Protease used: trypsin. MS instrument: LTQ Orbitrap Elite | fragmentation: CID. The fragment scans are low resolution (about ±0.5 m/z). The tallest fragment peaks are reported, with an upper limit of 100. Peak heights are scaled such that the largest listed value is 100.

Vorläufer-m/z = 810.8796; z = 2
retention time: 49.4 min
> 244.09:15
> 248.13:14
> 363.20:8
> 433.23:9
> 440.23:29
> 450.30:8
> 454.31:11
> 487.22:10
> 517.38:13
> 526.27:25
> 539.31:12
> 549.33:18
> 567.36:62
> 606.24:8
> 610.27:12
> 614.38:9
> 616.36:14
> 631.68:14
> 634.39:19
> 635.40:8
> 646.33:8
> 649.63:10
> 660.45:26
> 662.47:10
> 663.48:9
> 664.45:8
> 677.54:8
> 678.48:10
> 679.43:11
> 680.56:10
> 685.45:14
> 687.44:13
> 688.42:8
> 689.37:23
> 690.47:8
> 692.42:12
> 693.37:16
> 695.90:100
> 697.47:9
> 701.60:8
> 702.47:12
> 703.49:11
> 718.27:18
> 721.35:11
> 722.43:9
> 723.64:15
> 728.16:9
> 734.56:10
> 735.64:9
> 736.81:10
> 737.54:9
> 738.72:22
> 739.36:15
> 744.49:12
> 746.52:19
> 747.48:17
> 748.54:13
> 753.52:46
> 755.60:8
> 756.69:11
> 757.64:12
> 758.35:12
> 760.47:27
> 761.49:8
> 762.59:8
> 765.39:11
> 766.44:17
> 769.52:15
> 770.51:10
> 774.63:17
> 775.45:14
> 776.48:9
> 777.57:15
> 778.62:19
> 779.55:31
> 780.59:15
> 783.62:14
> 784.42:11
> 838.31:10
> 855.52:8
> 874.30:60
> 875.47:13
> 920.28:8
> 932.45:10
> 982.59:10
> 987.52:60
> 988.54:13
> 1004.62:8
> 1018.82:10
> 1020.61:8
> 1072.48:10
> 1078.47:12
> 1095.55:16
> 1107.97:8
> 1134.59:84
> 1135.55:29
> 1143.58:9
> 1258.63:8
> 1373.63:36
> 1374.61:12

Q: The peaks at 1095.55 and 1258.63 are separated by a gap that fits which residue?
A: The gap amounts to 163.08; the matching residue is tyrosine (Y) at residue mass 163.06.

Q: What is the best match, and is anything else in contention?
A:
* DDAGKFLNAYYESK 99%

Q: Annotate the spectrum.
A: 363.20 -> y3, 487.22 -> b5, 526.27 -> y4, 616.36 -> b6-H2O, 634.39 -> b6, 635.40 -> b6 iso1, 660.45 -> y11++, 689.37 -> y5, 690.47 -> y5 iso1, 695.90 -> y12++, 753.52 -> y13++, 760.47 -> y6, 761.49 -> y6 iso1, 874.30 -> y7, 875.47 -> y7 iso1, 932.45 -> b9, 987.52 -> y8, 988.54 -> y8 iso1, 1095.55 -> b10, 1134.59 -> y9, 1135.55 -> y9 iso1, 1258.63 -> b11

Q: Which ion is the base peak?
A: The peak at m/z 695.90 is y12++: the last 12 residues (AGKFLNAYYESK), charge 2+.

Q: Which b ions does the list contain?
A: b5, b6, b9, b10 and b11.

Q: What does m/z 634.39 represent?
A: m/z 634.39 represents b6, namely the first 6 residues (DDAGKF), charge 1+.